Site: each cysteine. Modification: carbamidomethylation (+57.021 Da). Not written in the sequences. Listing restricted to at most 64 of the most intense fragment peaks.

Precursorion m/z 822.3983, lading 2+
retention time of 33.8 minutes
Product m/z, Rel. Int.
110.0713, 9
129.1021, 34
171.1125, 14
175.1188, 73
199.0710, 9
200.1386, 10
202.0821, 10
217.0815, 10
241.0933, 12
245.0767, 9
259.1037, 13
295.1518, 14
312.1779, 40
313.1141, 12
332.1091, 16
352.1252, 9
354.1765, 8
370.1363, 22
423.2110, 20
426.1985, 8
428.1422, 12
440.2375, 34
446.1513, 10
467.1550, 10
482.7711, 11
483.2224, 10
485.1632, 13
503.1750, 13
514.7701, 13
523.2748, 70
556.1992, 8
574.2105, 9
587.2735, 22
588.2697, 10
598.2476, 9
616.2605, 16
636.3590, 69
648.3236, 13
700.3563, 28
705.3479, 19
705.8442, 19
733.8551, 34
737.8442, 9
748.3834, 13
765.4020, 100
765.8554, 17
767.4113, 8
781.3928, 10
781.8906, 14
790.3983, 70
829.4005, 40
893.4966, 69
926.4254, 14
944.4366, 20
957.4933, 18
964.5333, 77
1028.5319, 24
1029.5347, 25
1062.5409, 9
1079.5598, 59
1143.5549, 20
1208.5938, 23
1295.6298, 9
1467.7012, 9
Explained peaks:
765.40: y6-CH4SO+
964.53: y8-CH4SO+
175.12: y1+
790.40: p-CH4SO++
523.27: y4-CH4SO+
636.36: y5-CH4SO+
893.50: y7-CH4SO+
1079.56: y9-CH4SO+
829.40: y6+
312.18: y2+
440.24: y3+
733.86: y14-CH4SO++
700.36: y5+
1029.53: y8+ isotope
1028.53: y8+
587.27: y4+
423.21: y3-NH3+
1143.55: y9+
944.44: b10+
957.49: y7+
765.86: y14++
616.26: b7+
332.11: int. SED
171.11: b2+
926.43: b10-H2O+
295.15: y2-NH3+
259.10: int. GGGS
514.77: y8++
482.77: y8-CH4SO++
202.08: int. GGS
200.14: a3+
483.22: b6-H2O+
1295.63: y11-CH4SO+
598.25: b7-H2O+
110.07: imm(H)
354.18: b5-H2O+
Shortlist: {"LGGGSEDAKEIM(ox)QHR": "very strong, 99%"}
Mods: oxidation on M12; Chemical formula: C66H110N22O25S; Share of listed intensity explained: 76%; Cleavages seen: 11 of 14; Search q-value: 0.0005; Protein match: RAC-alpha serine/threonine-protein kinase (AKT1, P31749); Organism: Homo sapiens; Precursor neutral mass: 1642.782 Da; Order not fixed by the main ion series: G3-E6

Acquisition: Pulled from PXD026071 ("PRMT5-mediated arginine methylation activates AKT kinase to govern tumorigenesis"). The sample was taken from Homo sapiens. The study asks whether arginine methylation directly regulates AKT kinase activity and identifies PRMT5-mediated symmetric dimethylation of AKT1 at R391. For mass spectrometry, HA-AKT1 was expressed in HEK293T cells, immunoprecipitated, gel-purified and digested to map the methylation site. HA-AKT1 immunoprecipitated from transfected HEK293T cells, SDS-PAGE band excised, trypsin digested; EASY nLC 1200, C18 50 cm column, 180 min gradient; Orbitrap Fusion Lumos DDA with HCD; MaxQuant search. Recorded for this sample: strain: HEK293T; material: cells; genotype: HA-AKT1 overexpression; time: 48 h post transfection; extract: HA immunoprecipitation, AKT1 gel band. Digestion protease: trypsin. Acquired on Orbitrap Fusion Lumos with HCD.